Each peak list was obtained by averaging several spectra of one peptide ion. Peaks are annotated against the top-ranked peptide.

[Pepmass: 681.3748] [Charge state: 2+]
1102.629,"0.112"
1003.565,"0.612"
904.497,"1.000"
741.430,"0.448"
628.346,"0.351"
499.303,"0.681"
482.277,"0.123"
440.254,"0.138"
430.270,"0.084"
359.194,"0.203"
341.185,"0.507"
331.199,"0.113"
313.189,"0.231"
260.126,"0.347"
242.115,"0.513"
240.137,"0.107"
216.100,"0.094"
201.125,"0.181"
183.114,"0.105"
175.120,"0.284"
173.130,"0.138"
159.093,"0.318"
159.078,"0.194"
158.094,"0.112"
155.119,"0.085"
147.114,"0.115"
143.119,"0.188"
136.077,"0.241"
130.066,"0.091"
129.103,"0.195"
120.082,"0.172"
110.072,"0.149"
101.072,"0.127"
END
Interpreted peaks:
y1 +R 175.12
y4 +PLN 499.30
y5 +E 628.35
y6 +L 741.43
y7 +Y 904.50
y8 +V 1003.57
y9 +V 1102.63
b2 +TG 159.08
b3 +T 260.13
b4 +V 359.19
y1-NH3 158.09
y4-NH3 482.28
b3-H2O 242.12
b4-H2O 341.19
b5-H2O 440.25
a4 331.20
int. TV-CO 173.13
int. TV-H2O 183.11
int. TV 201.13
imm. Y 136.08
ID: TGTVVYLEPLNR
Probability: 0.99
Mods: none
Chemical formula: C61H100N16O19
Theoretical neutral mass: 1360.7351 Da
Share of listed intensity explained: 77%
Taxon: Escherichia coli

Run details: organism=Escherichia coli. Fragmentation type: HCD.